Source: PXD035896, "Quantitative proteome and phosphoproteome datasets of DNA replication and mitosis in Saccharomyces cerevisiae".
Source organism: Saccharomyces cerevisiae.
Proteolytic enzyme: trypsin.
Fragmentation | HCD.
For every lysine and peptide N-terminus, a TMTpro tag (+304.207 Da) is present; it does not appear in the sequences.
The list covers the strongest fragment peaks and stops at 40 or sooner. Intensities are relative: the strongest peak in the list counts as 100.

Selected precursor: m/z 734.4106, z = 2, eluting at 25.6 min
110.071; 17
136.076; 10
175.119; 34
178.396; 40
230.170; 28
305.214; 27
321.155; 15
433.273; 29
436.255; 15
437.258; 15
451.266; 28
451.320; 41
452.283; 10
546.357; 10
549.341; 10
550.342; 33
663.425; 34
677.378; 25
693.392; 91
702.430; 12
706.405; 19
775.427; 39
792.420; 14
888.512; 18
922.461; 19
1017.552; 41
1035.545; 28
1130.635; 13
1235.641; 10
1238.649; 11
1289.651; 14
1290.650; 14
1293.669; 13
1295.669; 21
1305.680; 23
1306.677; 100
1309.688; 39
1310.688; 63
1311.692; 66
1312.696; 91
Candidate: QINDLEIYR [99%]
Modifications: only the fixed ones; Precursor mass error: +0.9 ppm; Backbone bonds with an ion: 7 of 8; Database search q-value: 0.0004; Protein's organism: Saccharomyces cerevisiae; Precursor neutral mass: 1466.807 Da
Peak labels:
175.12,y1
451.27,y3
693.39,y5
922.46,y7
1035.55,y8
433.27,b1
546.36,b2
775.43,b4
888.51,b5
1017.55,b6
1130.64,b7
321.16,y2-NH3
136.08,immonium Y
305.21,whole tag